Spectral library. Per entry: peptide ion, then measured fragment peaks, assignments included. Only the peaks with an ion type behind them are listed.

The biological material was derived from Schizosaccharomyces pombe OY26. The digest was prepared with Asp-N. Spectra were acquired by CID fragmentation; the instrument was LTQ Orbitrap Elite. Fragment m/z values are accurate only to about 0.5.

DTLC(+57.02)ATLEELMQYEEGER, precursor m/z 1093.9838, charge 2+
490.25 (0.24) (b(4) or y(4))
601.37 (0.10) (y(5)-H2O)
619.33 (0.25) (y(5))
782.42 (0.79) (y(6))
783.41 (0.24) (y(6) isotope)
886.54 (0.09) (b(8)-H2O)
892.41 (0.20) (y(7)-H2O)
893.42 (0.24) (y(7)-NH3)
904.45 (0.13) (b(8))
910.44 (0.66) (y(7))
911.44 (0.20) (y(7) isotope)
1015.40 (0.11) (b(9)-H2O)
1041.47 (1.00) (y(8))
1042.46 (0.37) (y(8) isotope)
1128.61 (0.24) (b(10)-H2O)
1146.53 (0.27) (b(10))
1147.65 (0.17) (b(10) isotope)
1154.56 (0.40) (y(9))
1155.52 (0.25) (y(9) isotope)
1259.56 (0.14) (b(11)-H2O)
1277.58 (0.33) (b(11))
1278.61 (0.12) (b(11) isotope)
1283.61 (0.36) (y(10))
1284.63 (0.20) (y(10) isotope)
1405.73 (0.24) (b(12))
1412.61 (0.41) (y(11))
1413.66 (0.28) (y(11) isotope)
1525.82 (0.11) (y(12))
1526.90 (0.10) (y(12) isotope)
1568.78 (0.20) (b(13))
1569.88 (0.14) (b(13) isotope)
1626.72 (0.11) (y(13))
1697.79 (0.16) (y(14) or b(14))
1826.85 (0.15) (b(15))
Reliability: 0.99

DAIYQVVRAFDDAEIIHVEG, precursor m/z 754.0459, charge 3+
667.39 (0.29) (y(6))
796.43 (0.55) (y(7))
797.47 (0.65) (b(14) 2+)
853.90 (0.77) (b(15) 2+)
910.41 (1.00) (b(16) 2+)
945.42 (0.38) (b(8))
979.35 (0.84) (b(17) 2+)
1028.43 (0.61) (b(18) 2+)
Reliability: 0.99

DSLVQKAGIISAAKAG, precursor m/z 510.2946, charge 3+
275.15 (0.11) (y(3))
309.25 (0.26) (y(7) 2+)
316.16 (0.13) (b(3))
346.19 (0.30) (y(4))
415.22 (0.20) (b(4))
417.27 (0.44) (y(5))
442.97 (0.32) (y(14) 3+)
456.72 (0.39) (b(9) 2+)
543.43 (0.07) (b(5))
547.86 (0.12) (b(11)-H2O 2+)
556.95 (0.36) (b(11) 2+)
557.96 (0.58) (y(12) 2+)
583.47 (0.28) (b(12)-H2O 2+)
592.64 (0.25) (b(12) 2+)
607.65 (1.00) (y(13) 2+)
617.37 (0.38) (y(7))
618.37 (0.11) (y(7) isotope)
628.06 (0.17) (b(13) 2+)
664.09 (0.24) (y(14) 2+)
692.28 (0.39) (b(14) 2+)
727.60 (0.22) (b(15) 2+)
799.42 (0.11) (b(8))
912.48 (0.43) (b(9))
913.45 (0.13) (b(9) isotope)
Reliability: 0.99

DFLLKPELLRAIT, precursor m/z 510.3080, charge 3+
235.03 (0.17) (a(2))
263.01 (0.11) (b(2))
376.08 (0.06) (b(3))
377.17 (0.01) (b(3) isotope)
456.81 (0.03) (y(8) 2+)
461.29 (0.03) (a(4))
521.04 (0.09) (y(9) 2+)
573.29 (0.02) (y(5))
577.59 (0.41) (y(10) 2+)
624.93 (0.02) (y(11)-H2O 2+)
634.16 (1.00) (y(11) 2+)
648.89 (0.03) (b(11) 2+)
696.56 (0.05) (b(12)-H2O 2+)
705.75 (0.22) (b(12) 2+)
912.51 (0.03) (y(8))
913.39 (0.01) (y(8) isotope)
Reliability: 0.99